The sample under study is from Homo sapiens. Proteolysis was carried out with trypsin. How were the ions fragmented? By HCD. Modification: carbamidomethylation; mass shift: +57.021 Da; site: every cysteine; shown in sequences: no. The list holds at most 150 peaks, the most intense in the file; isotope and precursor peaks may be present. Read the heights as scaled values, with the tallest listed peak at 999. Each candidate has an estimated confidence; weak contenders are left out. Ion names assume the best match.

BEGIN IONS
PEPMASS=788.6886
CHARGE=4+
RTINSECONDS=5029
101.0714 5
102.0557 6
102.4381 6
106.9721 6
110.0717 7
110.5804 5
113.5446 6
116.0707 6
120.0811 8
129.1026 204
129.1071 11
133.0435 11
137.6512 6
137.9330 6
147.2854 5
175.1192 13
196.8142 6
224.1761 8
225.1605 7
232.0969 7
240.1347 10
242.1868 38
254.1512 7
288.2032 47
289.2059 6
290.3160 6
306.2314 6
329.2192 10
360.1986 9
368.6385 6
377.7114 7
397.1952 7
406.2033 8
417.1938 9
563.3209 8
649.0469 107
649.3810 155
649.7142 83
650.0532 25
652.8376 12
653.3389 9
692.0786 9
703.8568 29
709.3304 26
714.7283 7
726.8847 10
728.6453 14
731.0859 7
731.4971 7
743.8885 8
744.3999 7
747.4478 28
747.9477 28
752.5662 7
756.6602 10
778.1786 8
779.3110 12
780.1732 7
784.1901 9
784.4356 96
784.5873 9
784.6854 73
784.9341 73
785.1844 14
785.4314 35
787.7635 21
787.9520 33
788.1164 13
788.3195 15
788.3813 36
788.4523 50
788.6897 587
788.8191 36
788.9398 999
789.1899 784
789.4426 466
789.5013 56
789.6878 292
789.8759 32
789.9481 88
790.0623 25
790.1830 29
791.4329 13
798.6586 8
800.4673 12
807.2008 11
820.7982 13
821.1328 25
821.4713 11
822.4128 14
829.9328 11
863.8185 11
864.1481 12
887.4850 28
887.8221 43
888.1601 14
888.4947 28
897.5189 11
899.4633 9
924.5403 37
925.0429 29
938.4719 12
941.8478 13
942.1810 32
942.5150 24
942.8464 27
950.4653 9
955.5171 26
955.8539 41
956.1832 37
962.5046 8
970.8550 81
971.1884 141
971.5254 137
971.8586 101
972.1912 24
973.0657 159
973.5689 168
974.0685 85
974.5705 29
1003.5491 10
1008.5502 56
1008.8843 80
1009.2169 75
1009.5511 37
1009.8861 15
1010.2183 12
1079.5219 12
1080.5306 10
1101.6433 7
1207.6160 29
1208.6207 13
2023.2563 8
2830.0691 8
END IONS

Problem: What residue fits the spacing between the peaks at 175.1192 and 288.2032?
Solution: Measured gap 113.0840 versus residue mass 113.0841: a match to leucine or isoleucine (L/I).

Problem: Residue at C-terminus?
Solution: That is arginine (R).

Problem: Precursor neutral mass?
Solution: M = (m/z − 1.00728) × 4 = 3150.725 Da.

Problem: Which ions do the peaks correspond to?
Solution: Imm-Q 101.0714 | Imm-E 102.0557 | Imm-C(cam) 133.0435 | y1 175.1192 | b2-H2O 224.1761 | b2-NH3 225.1605 | b2 242.1868 | y2 288.2032 | y2 13C 289.2059 | b3 329.2192 | internal-CQK 417.1938 | b5 563.3209 | y17^3 649.0469 | y17^3 13C 649.3810 | y17^3 13C2 649.7142 | y17^3 13C3 650.0532 | b11^2 652.8376 | b11^2 13C 653.3389 | y13^2 747.4478 | y13^2 13C 747.9477 | y26^4 756.6602 | p-H2O^4 784.1901 | p-NH3^4 784.4356 | p-NH3^4 13C 784.6854 | p-NH3^4 13C2 784.9341 | p-NH3^4 13C3 785.1844 | p^4 788.6897 | p^4 13C 788.9398 | p^4 13C2 789.1899 | p^4 13C3 789.4426 | b7 791.4329 | y21^3 820.7982 | y21^3 13C 821.1328 | y21^3 13C2 821.4713 | b14^2 829.9328 | y22^3 863.8185 | y22^3 13C 864.1481 | y23^3 887.4850 | y23^3 13C 887.8221 | y23^3 13C2 888.1601 | y23^3 13C3 888.4947 | y16^2 924.5403 | y16^2 13C 925.0429 | y24^3 941.8478 | y24^3 13C 942.1810 | y24^3 13C2 942.5150 | y24^3 13C3 942.8464 | b25^3 955.5171 | b25^3 13C 955.8539 | b25^3 13C2 956.1832 | y25^3 970.8550 | y25^3 13C 971.1884 | y25^3 13C2 971.5254 | y25^3 13C3 971.8586 | y17^2 973.0657 | y17^2 13C 973.5689 | y17^2 13C2 974.0685 | y17^2 13C3 974.5705 | y26^3 1008.5502 | y26^3 13C 1008.8843 | y26^3 13C2 1009.2169 | y26^3 13C3 1009.5511 | b9 1079.5219 | b9 13C 1080.5306 | b10 1207.6160 | b10 13C 1208.6207

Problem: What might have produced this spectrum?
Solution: KLSYAEVCQKPPKEPSSVLVQPLRELR
How sure: confident, 99%